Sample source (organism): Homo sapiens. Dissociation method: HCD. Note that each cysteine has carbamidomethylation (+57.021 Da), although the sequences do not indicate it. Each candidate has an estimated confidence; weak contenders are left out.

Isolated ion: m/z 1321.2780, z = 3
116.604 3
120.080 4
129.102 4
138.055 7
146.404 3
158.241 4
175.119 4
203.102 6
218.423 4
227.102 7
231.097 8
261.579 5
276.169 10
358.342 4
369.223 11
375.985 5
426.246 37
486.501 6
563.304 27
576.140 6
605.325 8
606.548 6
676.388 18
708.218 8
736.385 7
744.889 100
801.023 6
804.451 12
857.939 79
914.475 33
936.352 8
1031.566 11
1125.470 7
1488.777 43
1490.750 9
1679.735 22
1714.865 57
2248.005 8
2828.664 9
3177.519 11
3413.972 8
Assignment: (ac)-EFKVDSDDQWGEYSCVFLPEPMGTANIQLHGPPR (very likely, 90%)
Formula: C176H257N45O56S2
Calculated monoisotopic mass: 3960.8087 Da
From protein: Basigin (BSG, P35613)
Stretches of unproven order: E1-F17, P19-E20, P21-A25, N26-I27
Fragment matches:
116.604 3 unknown
120.080 4 imm(F)
129.102 4 unknown
138.055 7 unknown
146.404 3 unknown
158.241 4 unknown
175.119 4 y1
203.102 6 unknown
218.423 4 unknown
227.102 7 internal PE
231.097 8 unknown
261.579 5 unknown
276.169 10 internal FK
358.342 4 unknown
369.223 11 y3
375.985 5 unknown
426.246 37 y4
486.501 6 unknown
563.304 27 y5
576.140 6 unknown
605.325 8 unknown
606.548 6 unknown
676.388 18 y6
708.218 8 unknown
736.385 7 y14-NH3 2+
744.889 100 y14 2+
801.023 6 unknown
804.451 12 y7
857.939 79 y16 2+
914.475 33 y17 2+
936.352 8 b15-NH3 2+
1031.566 11 y9
1125.470 7 unknown
1488.777 43 y14
1490.750 9 unknown
1679.735 22 unknown
1714.865 57 y16
2248.005 8 unknown
2828.664 9 unknown
3177.519 11 unknown
3413.972 8 unknown